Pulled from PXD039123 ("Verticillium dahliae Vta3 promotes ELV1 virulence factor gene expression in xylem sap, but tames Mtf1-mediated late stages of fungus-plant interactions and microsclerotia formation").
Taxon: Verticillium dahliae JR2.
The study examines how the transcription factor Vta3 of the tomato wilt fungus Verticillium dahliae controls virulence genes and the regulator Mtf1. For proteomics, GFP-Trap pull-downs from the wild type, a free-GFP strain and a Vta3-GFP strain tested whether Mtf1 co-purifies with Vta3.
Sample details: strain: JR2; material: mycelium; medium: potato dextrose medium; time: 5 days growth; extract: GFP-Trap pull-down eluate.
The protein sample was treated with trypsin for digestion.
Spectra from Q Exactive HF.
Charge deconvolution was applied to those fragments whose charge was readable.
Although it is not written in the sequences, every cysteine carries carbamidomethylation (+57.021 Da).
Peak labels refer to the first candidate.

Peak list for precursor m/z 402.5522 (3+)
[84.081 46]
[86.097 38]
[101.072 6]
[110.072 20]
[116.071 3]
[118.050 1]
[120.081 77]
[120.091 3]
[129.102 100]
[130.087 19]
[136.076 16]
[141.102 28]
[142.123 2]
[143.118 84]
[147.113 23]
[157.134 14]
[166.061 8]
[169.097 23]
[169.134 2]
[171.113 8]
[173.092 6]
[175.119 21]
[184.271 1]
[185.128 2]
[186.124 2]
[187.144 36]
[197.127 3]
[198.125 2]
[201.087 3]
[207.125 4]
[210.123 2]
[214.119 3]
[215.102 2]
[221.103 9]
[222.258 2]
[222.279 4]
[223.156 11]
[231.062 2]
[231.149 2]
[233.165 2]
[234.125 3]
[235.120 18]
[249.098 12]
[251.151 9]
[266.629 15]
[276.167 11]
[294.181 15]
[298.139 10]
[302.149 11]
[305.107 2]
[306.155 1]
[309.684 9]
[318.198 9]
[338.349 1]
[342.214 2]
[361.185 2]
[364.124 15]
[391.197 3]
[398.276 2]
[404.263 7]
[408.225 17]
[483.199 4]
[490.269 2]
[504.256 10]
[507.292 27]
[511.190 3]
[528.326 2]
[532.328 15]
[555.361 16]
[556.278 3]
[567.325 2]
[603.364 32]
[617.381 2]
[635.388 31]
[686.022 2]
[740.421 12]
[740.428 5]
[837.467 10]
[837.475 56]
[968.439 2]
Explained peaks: 86.097 imm. L/I | 110.072 imm. H | 120.081 imm. F | 141.102 a2 | 169.097 b2 | 175.119 y1 | 210.123 y3^2 | 298.139 int. PAE | 302.149 b6^2 | 306.155 int. PHA | 532.328 y4 | 603.364 y5 | 740.421 y6 | 837.475 y7
Assignment: APAEPHALPFR (0.99)
Formula: C56H84N16O14
Theoretical neutral mass: 1204.6353 Da
Precursor mass error: -0.4 ppm
Bond coverage: 7 of 10
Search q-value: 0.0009
Source protein: Sulfite oxidase (BJF96_g10197, A0A2J8CWI5)
Position in protein: 2-12
Measured neutral mass: 1204.635 Da
Residues whose order the peaks leave open: A1-P2, A3-E4, P9-F10